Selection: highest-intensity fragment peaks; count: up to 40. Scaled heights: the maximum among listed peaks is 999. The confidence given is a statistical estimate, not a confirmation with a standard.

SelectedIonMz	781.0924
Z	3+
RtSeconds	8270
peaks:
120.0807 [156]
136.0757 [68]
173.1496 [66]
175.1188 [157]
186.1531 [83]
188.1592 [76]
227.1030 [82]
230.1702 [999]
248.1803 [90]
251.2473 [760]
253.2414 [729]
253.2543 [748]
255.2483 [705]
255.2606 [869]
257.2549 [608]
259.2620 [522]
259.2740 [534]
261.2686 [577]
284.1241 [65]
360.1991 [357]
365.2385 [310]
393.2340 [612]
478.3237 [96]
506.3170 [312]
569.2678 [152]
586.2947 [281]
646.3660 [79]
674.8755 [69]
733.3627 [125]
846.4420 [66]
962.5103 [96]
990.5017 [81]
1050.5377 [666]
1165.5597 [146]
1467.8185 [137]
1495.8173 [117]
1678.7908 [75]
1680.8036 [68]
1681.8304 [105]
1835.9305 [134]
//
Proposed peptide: [+229.1629]-YLPTK[+229.1629]DDGFIFPEGAGR, probability 0.99
Calculated mass: 2340.2520 Da | Residues whose order the peaks leave open: P3-D6, P12-E13, G14-G16
Ion assignments: 120.0807 (immonium F) | 136.0757 (immonium Y) | 175.1188 (y1) | 230.1702 (whole tag) | 284.1241 (PEG internal) | 360.1991 (y4) | 365.2385 (a1) | 393.2340 (b1) | 478.3237 (a2) | 506.3170 (b2) | 569.2678 (y6-NH3) | 586.2947 (y6) | 646.3660 (b7(2+)) | 674.8755 (b8(2+)) | 733.3627 (y7) | 846.4420 (y8) | 1050.5377 (y10) | 1165.5597 (y11) | 1467.8185 (a9) | 1495.8173 (b9) | 1835.9305 (y15)

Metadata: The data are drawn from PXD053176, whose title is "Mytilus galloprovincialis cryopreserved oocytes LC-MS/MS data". The sample derives from Mytilus galloprovincialis. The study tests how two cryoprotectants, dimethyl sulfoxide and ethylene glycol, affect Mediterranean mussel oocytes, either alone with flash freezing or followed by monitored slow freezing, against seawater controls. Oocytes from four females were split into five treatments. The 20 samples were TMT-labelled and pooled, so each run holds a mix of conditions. Sample conditions: material: oocytes; multiplexed conditions: seawater control, DMSO 1.5 M, ethylene glycol 1.5 M, each cryoprotectant with flash freezing or monitored slow freezing; fraction: 6. The digesting enzyme was trypsin. The mass spectrometer used for acquisition was LTQ Orbitrap Elite.